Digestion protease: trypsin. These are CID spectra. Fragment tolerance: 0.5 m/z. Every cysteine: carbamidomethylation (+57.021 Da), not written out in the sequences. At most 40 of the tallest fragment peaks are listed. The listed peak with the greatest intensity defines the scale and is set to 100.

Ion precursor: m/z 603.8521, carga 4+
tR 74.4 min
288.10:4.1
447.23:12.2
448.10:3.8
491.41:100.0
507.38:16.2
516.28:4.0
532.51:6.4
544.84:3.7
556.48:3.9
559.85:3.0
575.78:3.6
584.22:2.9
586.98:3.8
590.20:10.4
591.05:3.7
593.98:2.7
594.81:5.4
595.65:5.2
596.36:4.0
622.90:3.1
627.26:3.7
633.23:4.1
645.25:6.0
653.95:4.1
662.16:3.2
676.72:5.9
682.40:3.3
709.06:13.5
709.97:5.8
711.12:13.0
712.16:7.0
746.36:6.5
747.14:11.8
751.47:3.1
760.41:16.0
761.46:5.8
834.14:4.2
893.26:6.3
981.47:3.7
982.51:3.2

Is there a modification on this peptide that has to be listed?
Negative.

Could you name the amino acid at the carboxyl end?
Arginine (R)

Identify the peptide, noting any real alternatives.
KVKPDVLLGLSGVGGVFTEEVLR
Reliability: 99%
Runners-up: n/a

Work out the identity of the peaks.
ion	m/z
b_16^3	507.38
b_16^2 or y_15^2	760.41
b_21^3	709.06
b_15^2	711.12
b_8^2 or y_7^2	447.23
b_22^3	747.14
b_18^3	590.20
y_6	746.36
y_5	645.25
b_17^2	834.14
y_2	288.10
b_13^2	653.95
y_4	516.28
y_5-H2O	627.26
b_11^2	575.78
b_14^2	682.40

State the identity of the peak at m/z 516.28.
m/z 516.28 represents y_4, namely the last 4 residues (EVLR), charge 1+.

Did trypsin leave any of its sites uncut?
1, C-terminal to K1.

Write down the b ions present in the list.
b11, b13, b14, b15, b16, b17, b18, b21 and b22.

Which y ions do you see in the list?
y2, y4, y5 and y6.